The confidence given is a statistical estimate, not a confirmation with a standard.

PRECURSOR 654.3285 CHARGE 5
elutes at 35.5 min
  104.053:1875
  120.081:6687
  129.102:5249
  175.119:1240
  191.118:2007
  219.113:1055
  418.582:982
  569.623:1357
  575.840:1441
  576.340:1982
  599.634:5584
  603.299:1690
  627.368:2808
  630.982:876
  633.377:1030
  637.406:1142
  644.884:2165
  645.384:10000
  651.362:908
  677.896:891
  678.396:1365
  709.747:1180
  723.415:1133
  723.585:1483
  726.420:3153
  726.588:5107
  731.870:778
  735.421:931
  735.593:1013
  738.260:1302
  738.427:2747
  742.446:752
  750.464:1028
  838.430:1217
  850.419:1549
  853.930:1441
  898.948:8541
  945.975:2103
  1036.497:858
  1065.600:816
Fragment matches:
175.119 y1
603.299 y5
850.419 y16²⁺
898.948 y17²⁺
599.634 y17³⁺
1036.497 y20²⁺
637.406 b7
1065.600 b11
104.053 imm M
120.081 imm F
Peptide: VKPGAIAIAEDMSGMPGLCRPVDEGGIGFSHR
Confidence in the match: uncertain, 60%
Precursor neutral mass: 3266.606 Da

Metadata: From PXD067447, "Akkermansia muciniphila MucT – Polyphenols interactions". Sample source (organism): Akkermansia muciniphila ATCC BAA-835. Recorded for this sample: strain: MucT (ATCC BAA-835); material: cells; medium: basal medium; treatment: vehicle control; time: 21 h. Digestion: trypsin. Fragmentation: HCD; instrument: Orbitrap Exploris 480.